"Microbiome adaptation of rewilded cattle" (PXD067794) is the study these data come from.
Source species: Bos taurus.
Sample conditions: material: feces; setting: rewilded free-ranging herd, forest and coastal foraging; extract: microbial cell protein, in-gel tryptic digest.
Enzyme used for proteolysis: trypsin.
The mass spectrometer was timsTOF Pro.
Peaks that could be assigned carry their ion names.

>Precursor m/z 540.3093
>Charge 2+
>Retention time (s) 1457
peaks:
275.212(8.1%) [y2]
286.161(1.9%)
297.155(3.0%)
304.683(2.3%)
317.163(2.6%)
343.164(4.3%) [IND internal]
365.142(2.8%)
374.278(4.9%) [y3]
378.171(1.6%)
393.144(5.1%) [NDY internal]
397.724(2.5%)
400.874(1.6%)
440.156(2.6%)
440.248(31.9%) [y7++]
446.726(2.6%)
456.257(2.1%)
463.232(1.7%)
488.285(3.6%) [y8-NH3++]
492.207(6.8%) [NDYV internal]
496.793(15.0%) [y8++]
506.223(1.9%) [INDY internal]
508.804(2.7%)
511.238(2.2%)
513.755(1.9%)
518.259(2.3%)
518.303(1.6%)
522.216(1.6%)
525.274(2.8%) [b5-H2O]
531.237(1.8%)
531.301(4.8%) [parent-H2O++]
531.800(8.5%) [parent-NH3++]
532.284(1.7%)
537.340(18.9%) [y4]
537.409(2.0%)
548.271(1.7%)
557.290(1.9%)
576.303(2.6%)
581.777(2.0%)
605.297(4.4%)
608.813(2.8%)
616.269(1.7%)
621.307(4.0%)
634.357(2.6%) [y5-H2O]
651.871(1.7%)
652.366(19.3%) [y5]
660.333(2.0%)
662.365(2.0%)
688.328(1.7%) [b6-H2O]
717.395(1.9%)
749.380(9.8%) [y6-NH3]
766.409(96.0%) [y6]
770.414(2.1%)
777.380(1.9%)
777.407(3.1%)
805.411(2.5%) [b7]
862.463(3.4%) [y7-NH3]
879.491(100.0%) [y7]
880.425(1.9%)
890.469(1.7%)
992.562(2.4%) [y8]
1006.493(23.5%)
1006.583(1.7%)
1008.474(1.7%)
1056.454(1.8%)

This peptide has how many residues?
It has 9 residues.

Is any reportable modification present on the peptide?
No.

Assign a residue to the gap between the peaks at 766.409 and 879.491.
The peaks are 113.082 apart, matching leucine or isoleucine (L/I) with residue mass 113.084.

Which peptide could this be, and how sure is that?
SLINDYVKK, very high, 99%

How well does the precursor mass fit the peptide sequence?
Taking 540.3084 as the calculated m/z, the error equals +1.7 ppm.

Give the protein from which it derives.
Endopin 1b (SERPINA3-3, A0A452DJA9), residues 172 to 180.

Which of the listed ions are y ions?
y2, y3, y4, y5, y6, y7 and y8.